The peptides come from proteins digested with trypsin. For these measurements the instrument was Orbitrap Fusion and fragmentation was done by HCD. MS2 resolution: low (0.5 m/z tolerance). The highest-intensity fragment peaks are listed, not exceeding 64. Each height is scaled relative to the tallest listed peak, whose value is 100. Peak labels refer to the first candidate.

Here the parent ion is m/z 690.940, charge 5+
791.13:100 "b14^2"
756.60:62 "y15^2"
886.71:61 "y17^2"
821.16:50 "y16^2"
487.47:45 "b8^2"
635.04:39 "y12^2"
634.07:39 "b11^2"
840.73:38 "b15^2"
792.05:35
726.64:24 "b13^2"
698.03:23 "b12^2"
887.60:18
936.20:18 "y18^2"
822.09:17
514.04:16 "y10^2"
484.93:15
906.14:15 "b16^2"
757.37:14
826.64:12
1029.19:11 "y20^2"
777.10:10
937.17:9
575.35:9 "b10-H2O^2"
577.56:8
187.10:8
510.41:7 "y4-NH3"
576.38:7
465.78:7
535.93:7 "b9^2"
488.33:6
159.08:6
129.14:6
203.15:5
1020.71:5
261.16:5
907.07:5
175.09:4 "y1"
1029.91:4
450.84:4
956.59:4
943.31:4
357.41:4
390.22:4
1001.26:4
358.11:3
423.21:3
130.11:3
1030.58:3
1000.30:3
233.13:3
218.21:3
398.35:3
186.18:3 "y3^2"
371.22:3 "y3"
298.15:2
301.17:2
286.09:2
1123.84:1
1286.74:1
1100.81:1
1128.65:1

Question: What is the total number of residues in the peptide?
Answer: It has 32 residues.

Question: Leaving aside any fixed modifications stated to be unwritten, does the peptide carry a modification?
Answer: No, nothing to report.

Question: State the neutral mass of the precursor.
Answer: Take the m/z, subtract 1.00728, multiply what remains by 5, and you get 3449.664 Da.

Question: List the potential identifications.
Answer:
- ARRPQYSNPPVQGEVMEGADNQGAGEQGRPVR (confidence 0.99)

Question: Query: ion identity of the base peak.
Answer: That's b14^2 at m/z 791.13, in other words the first 14 residues (ARRPQYSNPPVQGE), charge 2+.

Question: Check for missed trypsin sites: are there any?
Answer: Missed cleavage count: 1; located after R2.

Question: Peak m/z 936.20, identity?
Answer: At m/z 936.20 the ion is y18^2, which denotes the last 18 residues (VMEGADNQGAGEQGRPVR), charge 2+.

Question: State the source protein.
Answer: Y-box-binding protein 1 (Ybx1, P62960), residues 201 to 232.